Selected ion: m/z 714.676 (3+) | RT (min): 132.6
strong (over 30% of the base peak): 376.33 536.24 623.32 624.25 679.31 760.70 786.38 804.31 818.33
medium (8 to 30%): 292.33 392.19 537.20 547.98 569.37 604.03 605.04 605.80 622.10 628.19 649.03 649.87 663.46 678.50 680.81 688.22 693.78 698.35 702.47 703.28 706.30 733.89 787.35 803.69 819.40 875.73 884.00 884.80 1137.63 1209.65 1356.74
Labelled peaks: y1 (376.33), y2 (536.24), y2 13C (537.20), b7(2+) (547.98), y3 (623.32), y3 13C (624.25), b9(2+) (679.31), y9-H2O(2+) (703.28), b10(2+) (760.70), y4 (786.38), y4 13C (787.35), b11(2+) (804.31), b5 (818.33), b12(2+) (884.00), b8 (1209.65), b9 (1356.74)
Candidate: (tmt)-TMPC(cam)VFEDFYSC(cam)K(tmt), secure
Elemental formula: C90[13C]8H146N18[15N]2O27S3; Share of listed intensity explained: 57%; Order not shown by the fragments: T1-V5, F6-E7

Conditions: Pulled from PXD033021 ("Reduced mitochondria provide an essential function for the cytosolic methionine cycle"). The origin of the sample is Paratrimastix pyriformis. Sample details: material: cells; tmt channels: differential centrifugation subcellular fractions (LOPIT). The protein sample was treated with trypsin for digestion. Instrument used: Orbitrap Fusion. Fragmentation used: CID. Fragment m/z values are accurate only to about 0.5.